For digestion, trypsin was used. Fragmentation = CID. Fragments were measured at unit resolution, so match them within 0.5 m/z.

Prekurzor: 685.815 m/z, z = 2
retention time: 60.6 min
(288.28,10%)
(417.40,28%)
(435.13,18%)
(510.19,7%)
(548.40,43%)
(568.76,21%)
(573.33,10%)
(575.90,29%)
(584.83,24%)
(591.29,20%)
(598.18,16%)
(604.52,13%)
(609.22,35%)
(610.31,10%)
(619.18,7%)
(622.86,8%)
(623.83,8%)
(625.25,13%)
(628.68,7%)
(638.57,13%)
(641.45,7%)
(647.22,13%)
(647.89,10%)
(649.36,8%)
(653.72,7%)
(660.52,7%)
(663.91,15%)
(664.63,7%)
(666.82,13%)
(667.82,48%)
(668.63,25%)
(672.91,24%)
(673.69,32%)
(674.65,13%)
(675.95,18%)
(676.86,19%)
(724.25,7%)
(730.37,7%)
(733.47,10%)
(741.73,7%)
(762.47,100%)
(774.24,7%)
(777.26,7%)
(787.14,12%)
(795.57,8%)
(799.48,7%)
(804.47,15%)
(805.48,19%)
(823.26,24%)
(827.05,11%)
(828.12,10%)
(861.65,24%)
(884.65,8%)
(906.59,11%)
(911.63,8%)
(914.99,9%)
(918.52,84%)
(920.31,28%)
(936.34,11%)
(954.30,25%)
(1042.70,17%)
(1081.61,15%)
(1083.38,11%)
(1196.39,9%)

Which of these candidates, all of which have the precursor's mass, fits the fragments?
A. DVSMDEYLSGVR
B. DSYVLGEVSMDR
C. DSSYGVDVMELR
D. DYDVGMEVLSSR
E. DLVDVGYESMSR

The answer is C, DSSYGVDVMELR. Matching b and y ions: 5 for A, 5 for B, 17 for C, 2 for D and 4 for E.

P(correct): 99%
Explained peaks:
762.47	y6
918.52	y8
548.40	y4
609.22	b6
417.40	y3
954.30	b9
584.83	y10++
861.65	y7
823.26	b8
591.29	b6-H2O
805.48	b8-H2O
676.86	prec-H2O++
435.13	b4-H2O
1081.61	y9
647.22	y5
936.34	b9-H2O
1083.38	b10
288.28	y2
610.31	b6 isotope
1196.39	b11
795.57	a8
628.68	y11++
510.19	b5
724.25	b7